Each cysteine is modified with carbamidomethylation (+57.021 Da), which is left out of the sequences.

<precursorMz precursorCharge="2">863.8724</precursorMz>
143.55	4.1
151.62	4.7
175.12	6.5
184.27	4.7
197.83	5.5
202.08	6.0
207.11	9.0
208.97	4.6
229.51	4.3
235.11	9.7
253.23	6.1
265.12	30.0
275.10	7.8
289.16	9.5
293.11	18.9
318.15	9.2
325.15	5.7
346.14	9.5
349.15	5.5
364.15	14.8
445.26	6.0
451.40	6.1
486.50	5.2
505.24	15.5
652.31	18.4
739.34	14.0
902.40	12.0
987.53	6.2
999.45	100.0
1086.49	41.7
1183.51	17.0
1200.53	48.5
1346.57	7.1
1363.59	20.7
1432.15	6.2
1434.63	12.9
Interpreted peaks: 175.12: y1 +R; 289.16: y2 +N; 505.24: y4 +SE; 652.31: y5 +F; 739.34: y6 +S; 902.40: y7 +Y; 999.45: y8 +P; 1086.49: y9 +S; 1200.53: y10 +N; 1363.59: y11 +Y; 1434.63: y12 +A; 293.11: b2 +EY; 364.15: b3 +A; 1183.51: y10-17; 1346.57: y11-17; 275.10: b2-18; 346.14: b3-18; 265.12: a2; 202.08: internal NS; 207.11: internal YA-28; 235.11: internal YA; 349.15: internal AYN
Best match: EYAYNSPYSFSENR
Confidence: very strong, 99%
Molecular formula: C77H103N19O27 | Calculated monoisotopic mass: 1725.7271 Da | Error: +1.8 ppm | Share of listed intensity explained: 85% | Cleavages seen: 11 of 13 | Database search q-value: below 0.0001 | Residues whose order the peaks leave open: E1-Y2, S11-E12

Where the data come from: Sample origin: Flavobacterium johnsoniae UW101. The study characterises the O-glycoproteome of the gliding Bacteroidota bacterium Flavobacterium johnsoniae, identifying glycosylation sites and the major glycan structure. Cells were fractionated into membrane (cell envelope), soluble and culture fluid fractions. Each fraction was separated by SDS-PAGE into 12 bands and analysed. Conditions of this sample: strain: UW101; extract: SDS-PAGE gel bands, trypsin digest. The protease here was trypsin. Mass spectrometer used: Orbitrap Fusion Lumos.